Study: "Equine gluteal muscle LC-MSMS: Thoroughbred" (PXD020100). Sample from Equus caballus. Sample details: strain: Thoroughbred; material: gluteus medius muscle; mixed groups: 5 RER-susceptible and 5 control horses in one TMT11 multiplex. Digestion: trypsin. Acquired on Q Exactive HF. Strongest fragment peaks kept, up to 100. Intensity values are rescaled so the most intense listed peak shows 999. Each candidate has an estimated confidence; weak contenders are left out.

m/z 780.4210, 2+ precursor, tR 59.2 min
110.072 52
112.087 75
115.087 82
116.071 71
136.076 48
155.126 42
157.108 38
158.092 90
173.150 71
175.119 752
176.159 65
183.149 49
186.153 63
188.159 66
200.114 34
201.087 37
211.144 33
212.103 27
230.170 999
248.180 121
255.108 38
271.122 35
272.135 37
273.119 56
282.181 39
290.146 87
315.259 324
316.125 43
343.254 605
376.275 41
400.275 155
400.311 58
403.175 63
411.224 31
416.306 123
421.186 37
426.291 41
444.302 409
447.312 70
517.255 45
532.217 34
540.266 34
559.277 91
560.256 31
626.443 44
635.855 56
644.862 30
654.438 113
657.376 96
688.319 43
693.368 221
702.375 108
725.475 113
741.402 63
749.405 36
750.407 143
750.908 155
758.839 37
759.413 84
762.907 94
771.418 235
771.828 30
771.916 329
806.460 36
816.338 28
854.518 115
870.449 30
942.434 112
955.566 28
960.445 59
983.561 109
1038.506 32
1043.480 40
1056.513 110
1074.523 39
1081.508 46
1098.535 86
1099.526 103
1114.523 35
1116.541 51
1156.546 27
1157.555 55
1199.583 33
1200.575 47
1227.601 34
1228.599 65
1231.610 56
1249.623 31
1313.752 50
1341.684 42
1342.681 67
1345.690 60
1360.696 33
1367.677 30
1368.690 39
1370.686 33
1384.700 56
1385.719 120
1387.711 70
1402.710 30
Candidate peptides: {"[+229.1629]-LTPLAEEMRDR": "confident"}
Elemental formula: C63[13C]4H115N18[15N]O21S | Theoretical neutral mass: 1558.8340 Da | Precursor mass error: -4.2 ppm | Share of listed intensity explained: 63% | Bonds covered: 8 of 10 | Protein match: Apolipoprotein A-I (APOA1, A0A9L0RR06)
Fragment matches:
* 112.087 = immonium R-NH3
* 157.108 = y1-H2O
* 158.092 = y1-NH3
* 175.119 = y1
* 183.149 = internal PL-CO
* 201.087 = internal AE
* 211.144 = internal PL
* 230.170 = whole tag
* 272.135 = y2-H2O
* 273.119 = y2-NH3
* 282.181 = internal PLA
* 290.146 = y2
* 315.259 = a1
* 343.254 = b1
* 403.175 = internal MRD
* 411.224 = internal PLAE
* 416.306 = a2
* 426.291 = b2-H2O
* 444.302 = b2
* 532.217 = internal EMRD
* 540.266 = internal PLAEE
* 559.277 = y4-H2O
* 560.256 = y4-NH3
* 626.443 = a4
* 635.855 = b9++
* 654.438 = b4
* 688.319 = y5-H2O
* 693.368 = b10++
* 725.475 = b5
* 771.418 = prec-H2O++
* 771.916 = prec-NH3++
* 854.518 = b6
* 955.566 = a7
* 983.561 = b7
* 1098.535 = y9-H2O
* 1099.526 = y9-NH3
* 1116.541 = y9
* 1199.583 = y10-H2O
* 1200.575 = y10-NH3
* 1368.690 = b10-NH3
* 1385.719 = b10